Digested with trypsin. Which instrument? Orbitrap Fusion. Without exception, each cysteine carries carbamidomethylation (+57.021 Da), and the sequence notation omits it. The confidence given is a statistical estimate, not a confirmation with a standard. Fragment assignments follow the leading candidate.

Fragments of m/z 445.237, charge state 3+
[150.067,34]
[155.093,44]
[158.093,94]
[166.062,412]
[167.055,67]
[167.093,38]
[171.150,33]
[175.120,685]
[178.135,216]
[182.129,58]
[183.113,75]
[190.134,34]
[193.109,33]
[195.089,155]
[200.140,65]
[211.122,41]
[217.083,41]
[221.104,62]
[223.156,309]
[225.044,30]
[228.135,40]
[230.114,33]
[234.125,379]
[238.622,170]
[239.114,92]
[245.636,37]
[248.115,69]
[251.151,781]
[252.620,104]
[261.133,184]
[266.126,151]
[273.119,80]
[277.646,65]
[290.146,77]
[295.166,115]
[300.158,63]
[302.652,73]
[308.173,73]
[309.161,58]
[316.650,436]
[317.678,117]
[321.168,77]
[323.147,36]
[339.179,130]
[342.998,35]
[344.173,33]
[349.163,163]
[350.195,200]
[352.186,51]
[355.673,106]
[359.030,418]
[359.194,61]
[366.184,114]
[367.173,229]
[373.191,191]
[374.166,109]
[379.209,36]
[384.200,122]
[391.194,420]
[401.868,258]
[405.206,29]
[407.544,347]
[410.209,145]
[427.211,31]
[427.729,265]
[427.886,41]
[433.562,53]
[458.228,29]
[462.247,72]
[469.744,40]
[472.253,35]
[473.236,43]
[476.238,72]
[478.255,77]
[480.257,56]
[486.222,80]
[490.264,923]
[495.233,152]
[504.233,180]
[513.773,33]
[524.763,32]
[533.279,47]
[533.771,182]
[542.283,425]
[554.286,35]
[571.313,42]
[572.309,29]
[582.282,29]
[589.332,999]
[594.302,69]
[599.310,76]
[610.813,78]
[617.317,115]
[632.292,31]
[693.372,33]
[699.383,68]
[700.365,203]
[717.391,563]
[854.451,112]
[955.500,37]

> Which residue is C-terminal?
That is arginine (R).

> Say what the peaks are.
158.09 is y1-NH3, 167.09 is internal HG-CO, 175.12 is y1, 195.09 is internal HG, 200.14 is internal QV-CO, 217.08 is internal TD, 221.10 is internal TH-H2O, 223.16 is a2, 228.14 is internal QV, 230.11 is internal GAT, 239.11 is internal TH, 245.64 is y4^2, 251.15 is b2, 266.13 is internal HQ, 273.12 is y2-NH3, 290.15 is y2, 300.16 is b6-H2O^2, 308.17 is b3, 309.16 is b6^2, 349.16 is internal THQ-H2O, 350.20 is y6-H2O^2, 367.17 is internal THQ, 373.19 is b7^2, 374.17 is y3-NH3, 379.21 is b4, 391.19 is y3, 407.54 is y11^3, 427.73 is y7^2, 462.25 is b5-H2O, 469.74 is y8-NH3^2, 472.25 is y4-H2O, 473.24 is y4-NH3, 478.26 is y8^2, 480.26 is b5, 490.26 is y4, 513.77 is y9^2, 533.28 is y10-H2O^2, 533.77 is y10-NH3^2, 542.28 is y10^2, 572.31 is y5-NH3, 589.33 is y5, 599.31 is b6-H2O, 610.81 is y11^2, 617.32 is b6, 699.38 is y6-H2O, 700.37 is y6-NH3, 717.39 is y6, 854.45 is y7, 955.50 is y8

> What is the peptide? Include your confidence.
* LHGATHQVVTDR (99%)